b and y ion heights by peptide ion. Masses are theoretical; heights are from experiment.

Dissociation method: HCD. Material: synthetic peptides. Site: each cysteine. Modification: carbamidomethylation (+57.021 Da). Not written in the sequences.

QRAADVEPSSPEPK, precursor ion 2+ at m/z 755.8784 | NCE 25
244.166	100	y_2
285.167	4	b_2
373.208	4	y_3
470.261	25	y_4
542.268	48	b_5
557.293	5	y_5
634.299	3	b_12^2
641.337	5	b_6
691.849	4	y_13^2
741.378	41	y_7
770.379	42	b_7
870.420	5	y_8
954.464	5	b_9
969.489	41	y_9
1041.496	23	b_10
1084.516	3	y_10
1226.590	6	y_12
1267.591	86	b_12

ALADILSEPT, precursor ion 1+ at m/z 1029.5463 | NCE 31
120.066	6	y_1
185.128	25	b_2
217.118	43	y_2
256.166	10	b_3
371.193	100	b_4
484.277	79	b_5
597.361	15	b_6
684.393	7	b_7
813.435	9	b_8

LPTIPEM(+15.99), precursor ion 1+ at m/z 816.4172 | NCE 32
166.053	15	y_1
211.144	9	b_2
295.096	4	y_2
312.192	28	b_3
392.149	100	y_3
425.276	7	b_4
505.233	5	y_4